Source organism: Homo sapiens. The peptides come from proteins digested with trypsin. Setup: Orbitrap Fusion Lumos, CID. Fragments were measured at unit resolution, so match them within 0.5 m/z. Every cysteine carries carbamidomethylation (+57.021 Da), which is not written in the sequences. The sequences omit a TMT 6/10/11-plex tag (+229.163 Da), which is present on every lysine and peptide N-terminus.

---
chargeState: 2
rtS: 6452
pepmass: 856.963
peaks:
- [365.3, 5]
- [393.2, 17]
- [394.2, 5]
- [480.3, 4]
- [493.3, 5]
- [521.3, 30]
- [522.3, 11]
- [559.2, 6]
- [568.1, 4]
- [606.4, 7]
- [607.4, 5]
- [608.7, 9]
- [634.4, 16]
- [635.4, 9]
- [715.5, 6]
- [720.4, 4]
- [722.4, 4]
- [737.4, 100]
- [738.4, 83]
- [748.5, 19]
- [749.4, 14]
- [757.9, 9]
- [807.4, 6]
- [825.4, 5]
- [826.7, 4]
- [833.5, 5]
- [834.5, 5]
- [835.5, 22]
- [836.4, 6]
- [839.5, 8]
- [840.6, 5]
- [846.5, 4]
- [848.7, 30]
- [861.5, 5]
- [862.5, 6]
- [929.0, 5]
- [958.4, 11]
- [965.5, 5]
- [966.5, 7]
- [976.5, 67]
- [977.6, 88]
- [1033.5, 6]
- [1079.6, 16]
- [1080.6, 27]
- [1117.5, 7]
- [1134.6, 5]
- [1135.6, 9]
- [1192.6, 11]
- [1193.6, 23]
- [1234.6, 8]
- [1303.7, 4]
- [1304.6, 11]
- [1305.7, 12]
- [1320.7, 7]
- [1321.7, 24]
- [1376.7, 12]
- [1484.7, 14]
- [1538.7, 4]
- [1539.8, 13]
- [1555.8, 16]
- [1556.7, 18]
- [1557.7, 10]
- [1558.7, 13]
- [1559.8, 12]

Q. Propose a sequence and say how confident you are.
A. YQINIDGTVAAYR
Estimated probability: 0.99
Also possible: none

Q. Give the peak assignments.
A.
ion	m/z
y4	480.3
y7	737.4
y9	965.5
y10	1079.6
y11	1192.6
y12	1320.7
b1	393.2
b2	521.3
b3	634.4
b4	748.5
b5	861.5
b6	976.5
b7	1033.5
b8	1134.6
b10	1304.6
b12	1538.7
y8-H2O	834.5
y12-NH3	1303.7
b8-NH3	1117.5
a1	365.3
a2	493.3
a3	606.4
a5	833.5
b1 isotope	394.2
b2 isotope	522.3

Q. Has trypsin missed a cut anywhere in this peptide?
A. No site was missed.

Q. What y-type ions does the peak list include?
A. y4, y7, y9, y10, y11 and y12.